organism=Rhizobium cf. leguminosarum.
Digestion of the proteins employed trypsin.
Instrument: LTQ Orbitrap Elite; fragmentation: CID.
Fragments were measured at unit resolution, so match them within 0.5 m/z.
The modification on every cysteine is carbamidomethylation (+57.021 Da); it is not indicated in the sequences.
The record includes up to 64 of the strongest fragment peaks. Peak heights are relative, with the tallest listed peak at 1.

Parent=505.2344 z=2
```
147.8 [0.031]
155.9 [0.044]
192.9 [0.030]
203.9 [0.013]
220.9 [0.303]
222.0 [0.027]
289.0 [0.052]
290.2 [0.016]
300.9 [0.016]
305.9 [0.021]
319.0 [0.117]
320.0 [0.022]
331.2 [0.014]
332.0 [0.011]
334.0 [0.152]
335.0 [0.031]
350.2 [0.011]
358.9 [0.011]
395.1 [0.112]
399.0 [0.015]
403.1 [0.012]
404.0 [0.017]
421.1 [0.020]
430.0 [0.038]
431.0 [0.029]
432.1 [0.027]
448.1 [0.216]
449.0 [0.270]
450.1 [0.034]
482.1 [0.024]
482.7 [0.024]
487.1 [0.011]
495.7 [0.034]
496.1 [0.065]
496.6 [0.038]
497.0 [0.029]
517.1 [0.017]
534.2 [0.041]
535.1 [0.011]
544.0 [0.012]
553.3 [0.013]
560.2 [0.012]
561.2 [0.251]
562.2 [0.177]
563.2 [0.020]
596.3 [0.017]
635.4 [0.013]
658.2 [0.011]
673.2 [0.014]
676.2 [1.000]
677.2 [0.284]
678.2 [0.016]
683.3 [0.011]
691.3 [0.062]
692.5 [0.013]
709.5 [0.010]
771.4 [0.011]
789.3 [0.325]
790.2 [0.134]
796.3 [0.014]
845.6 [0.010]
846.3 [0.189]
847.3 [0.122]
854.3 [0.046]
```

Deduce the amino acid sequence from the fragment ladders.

A precursor at m/z 505.2344 with charge 2+ means a neutral mass of 1008.454 Da.

From the C-terminus, the y series, with water plus one proton (19.018) as its origin:
y1 155.9: +136.9 = H
y2 319.0: +163.1 = Y
y3 448.1: +129.1 = E
y4 561.2: +113.1 = L/I
y5 676.2: +115.0 = D
y6 789.3: +113.1 = L/I
y7 846.3: +57.0 = G
Intact peptide (MH+) less the final y ion: 163.2 = Y

Take a proton (1.007) as the start and read the b series from the N-terminus:
b2 220.9: +219.9 = a gap that may be G + Y (this step gives no order)
b3 334.0: +113.1 = L/I
b4 449.0: +115.0 = D
b6 691.3: +242.3 = a gap that may be E + L/I, or K/Q + N (this step gives no order)
b7 854.3: +163.0 = Y
MH+ - H2O - last b ion: 137.2 = H

Peptide matched to the spectrum: YGIDIEYH, computed mass 1008.455 Da. The ladders do not distinguish L from I.

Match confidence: confident
Identified fragments:
ion	m/z
y5	676.2
y6	789.3
b2	220.9
y5 isotope	677.2
b4	449.0
y4	561.2
y3	448.1
y7	846.3
b3	334.0
y6 isotope	790.2
y7 isotope	847.3
y2	319.0
y6 2+	395.1
p-H2O 2+	496.1
b6	691.3
b7	854.3
y1	155.9
a5	534.2
y3-H2O	430.0
b4 isotope	450.1
a2	192.9
a4	421.1
b6 isotope	692.5